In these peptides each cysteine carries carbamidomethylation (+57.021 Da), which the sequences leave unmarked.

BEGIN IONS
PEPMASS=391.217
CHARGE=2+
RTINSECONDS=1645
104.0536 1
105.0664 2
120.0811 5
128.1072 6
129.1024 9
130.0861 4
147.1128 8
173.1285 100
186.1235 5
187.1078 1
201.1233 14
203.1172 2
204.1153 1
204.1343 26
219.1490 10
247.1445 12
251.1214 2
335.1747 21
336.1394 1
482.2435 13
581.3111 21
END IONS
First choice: SIVFMGK [0.99]
Mods: none | Molecular formula: C36H60N8O9S | Monoisotopic mass: 780.4204 Da | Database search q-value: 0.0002 | Precursor neutral mass: 780.419 Da | Order taken from the database: S1-I2
Peak labels:
imm M	104.0536
imm F	120.0811
y1-H2O+	129.1024
y1-NH3+	130.0861
y1+	147.1128
a2+	173.1285
y2-H2O+	186.1235
y2-NH3+	187.1078
b2+	201.1233
y2+	204.1343
int(VF-CO)	219.1490
int(VF)	247.1445
y3+	335.1747
int(FMG)	336.1394
y4+	482.2435
y5+	581.3111

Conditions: The sample comes from Salmo salar. Recorded for this sample: material: blood serum. The protease used was trypsin. For these measurements the instrument was Q Exactive and fragmentation was done by HCD.